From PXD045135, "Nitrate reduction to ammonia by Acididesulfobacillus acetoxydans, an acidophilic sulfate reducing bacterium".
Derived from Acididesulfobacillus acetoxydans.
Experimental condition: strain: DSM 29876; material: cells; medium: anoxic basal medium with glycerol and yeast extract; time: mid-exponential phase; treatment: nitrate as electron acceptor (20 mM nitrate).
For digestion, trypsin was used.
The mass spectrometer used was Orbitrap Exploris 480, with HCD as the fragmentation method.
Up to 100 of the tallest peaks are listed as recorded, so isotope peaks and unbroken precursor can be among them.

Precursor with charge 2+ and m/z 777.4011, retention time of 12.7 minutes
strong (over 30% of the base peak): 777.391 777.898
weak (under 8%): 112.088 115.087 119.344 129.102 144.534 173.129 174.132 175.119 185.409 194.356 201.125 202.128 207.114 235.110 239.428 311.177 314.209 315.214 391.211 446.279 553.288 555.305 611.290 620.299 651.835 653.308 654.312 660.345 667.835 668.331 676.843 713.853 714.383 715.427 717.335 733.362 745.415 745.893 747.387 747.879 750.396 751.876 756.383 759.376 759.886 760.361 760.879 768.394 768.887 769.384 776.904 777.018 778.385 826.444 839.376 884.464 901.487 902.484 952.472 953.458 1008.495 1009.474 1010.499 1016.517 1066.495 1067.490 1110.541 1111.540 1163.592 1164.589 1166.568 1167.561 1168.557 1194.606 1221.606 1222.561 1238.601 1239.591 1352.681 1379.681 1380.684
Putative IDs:
1. AYRFDGELNKANR | 0.99
Mods: none
Molecular formula: C67H104N22O21
Monoisotopic mass: 1552.7746 Da
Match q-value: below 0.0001
Protein: PrkA serine protein kinase C-terminal domain (DEACI_1900, A0A8S0XBH5)
Protein positions: 236-248
Organism: Acididesulfobacillus acetoxydans
Precursor neutral mass: 1552.788 Da
Order taken from the database: A1-Y2, G6-E7, A11-N12
Marked peaks:
  112.088 immonium R-NH3
  175.119 y1
  207.114 a2
  235.110 b2
  391.211 b3
  651.835 y11-NH3++
  653.308 b5
  654.312 b5 isotope
  660.345 y11++
  715.427 y6
  733.362 y12-NH3++
  768.394 prec-H2O++
  768.887 prec-NH3++
  769.384 prec-NH3++ isotope
  826.444 y7-H2O
  839.376 b7
  884.464 y8-NH3
  901.487 y8
  902.484 y8 isotope
  952.472 b8
  1016.517 y9
  1066.495 b9
  1067.490 b9 isotope
  1163.592 y10
  1164.589 y10 isotope
  1194.606 b10
  1379.681 b12
  1380.684 b12 isotope